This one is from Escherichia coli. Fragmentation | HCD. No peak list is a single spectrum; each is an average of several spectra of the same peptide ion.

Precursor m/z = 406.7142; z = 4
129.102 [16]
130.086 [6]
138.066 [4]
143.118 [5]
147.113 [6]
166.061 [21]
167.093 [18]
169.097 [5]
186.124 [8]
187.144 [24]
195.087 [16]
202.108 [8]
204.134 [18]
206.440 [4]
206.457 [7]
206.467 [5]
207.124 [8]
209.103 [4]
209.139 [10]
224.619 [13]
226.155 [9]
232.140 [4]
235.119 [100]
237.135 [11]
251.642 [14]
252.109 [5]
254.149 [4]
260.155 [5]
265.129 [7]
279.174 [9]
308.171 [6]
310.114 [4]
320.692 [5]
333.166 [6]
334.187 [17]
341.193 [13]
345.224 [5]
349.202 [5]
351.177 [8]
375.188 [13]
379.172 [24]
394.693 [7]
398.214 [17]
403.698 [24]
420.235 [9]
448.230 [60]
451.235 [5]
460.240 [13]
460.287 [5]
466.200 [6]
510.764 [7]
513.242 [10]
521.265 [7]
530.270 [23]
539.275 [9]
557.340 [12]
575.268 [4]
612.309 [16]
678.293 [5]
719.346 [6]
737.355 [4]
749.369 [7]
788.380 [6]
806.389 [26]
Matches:
1. PHVNVGTIGHVDH(cam)GK (0.85)
2. PHVNVGTIGHVD(cam)HGK (0.10)
Monoisotopic mass: 1622.8277 Da | Share of listed intensity explained: 69% | Bond coverage: 13 of 14 | Order not fixed by the main ion series: P1-H2
Marked peaks (top candidate):
* 129.102 = y1-H2O
* 130.086 = y1-NH3
* 147.113 = y1
* 167.093 = internal GH-CO
* 186.124 = y2-H2O
* 195.087 = internal GH
* 204.134 = y2
* 207.124 = a2
* 209.139 = internal HV-CO
* 224.619 = b4(2+)
* 235.119 = b2
* 237.135 = internal HV
* 252.109 = internal H(cam)G
* 308.171 = internal IGH
* 310.114 = internal DH(cam)
* 334.187 = b3
* 351.177 = internal HVN
* 375.188 = y6(2+)
* 394.693 = y7-H2O(2+)
* 398.214 = y3
* 403.698 = y7(2+)
* 420.235 = a4
* 448.230 = b4
* 451.235 = y8-H2O(2+)
* 460.240 = y8(2+)
* 466.200 = internal VDH(cam)G
* 510.764 = y9(2+)
* 513.242 = y4
* 530.270 = b5-NH3
* 539.275 = y10(2+)
* 612.309 = y5
* 749.369 = y6
* 788.380 = y7-H2O
* 806.389 = y7